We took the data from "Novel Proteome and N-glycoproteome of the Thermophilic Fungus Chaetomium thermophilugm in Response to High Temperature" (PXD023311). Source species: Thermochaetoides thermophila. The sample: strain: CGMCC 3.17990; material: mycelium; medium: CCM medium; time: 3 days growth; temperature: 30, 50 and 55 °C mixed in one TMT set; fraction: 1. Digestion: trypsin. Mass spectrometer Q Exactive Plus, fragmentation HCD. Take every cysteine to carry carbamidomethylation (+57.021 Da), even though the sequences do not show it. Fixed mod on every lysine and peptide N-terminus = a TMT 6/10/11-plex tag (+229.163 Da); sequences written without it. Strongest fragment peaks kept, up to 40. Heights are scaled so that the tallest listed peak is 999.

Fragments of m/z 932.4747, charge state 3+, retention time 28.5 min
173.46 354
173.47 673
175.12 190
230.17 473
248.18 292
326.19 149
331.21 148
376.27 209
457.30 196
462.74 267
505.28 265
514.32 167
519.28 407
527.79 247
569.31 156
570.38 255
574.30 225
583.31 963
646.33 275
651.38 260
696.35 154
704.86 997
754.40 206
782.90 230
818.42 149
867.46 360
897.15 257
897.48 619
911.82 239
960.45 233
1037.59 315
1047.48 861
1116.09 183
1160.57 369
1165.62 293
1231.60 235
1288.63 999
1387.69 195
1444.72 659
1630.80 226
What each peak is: 175.12 [y1 +R] | 331.21 [y3 +GV] | 646.33 [y5 +WE] | 960.45 [y8 +NAE] | 1047.48 [y9 +S] | 1160.57 [y10 +I] | 1231.60 [y11 +A] | 1288.63 [y12 +G] | 1387.69 [y13 +V] | 1444.72 [y14 +G] | 1630.80 [y15 +W] | 457.30 [b2 +QV] | 514.32 [b3 +G] | 651.38 [b4 +H] | 326.19 [b4++] | 867.46 [b6 +TN[Deamidated]] | 462.74 [b7++ +G] | 519.28 [b8++ +L] | 1165.62 [b9 +Q] | 583.31 [b9++] | 704.86 [b11++ +WG] | 754.40 [b12++ +V] | 782.90 [b13++ +G] | 818.42 [b14++ +A] | 574.30 [b9-H2O++] | 696.35 [b11-NH3++] | 230.17 [cleaved tag]
Putative IDs: {"QVGHTN[Deamidated]GLQWGVGAISNAEWEGVR": "98%"}
Chemical formula: C120[13C]4H188N35[15N]O38 | Monoisotopic mass: 2794.3990 Da | Intensity explained: 71% | Cleavages seen: 17 of 23 | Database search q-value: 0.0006 | Species: Chaetomium thermophilum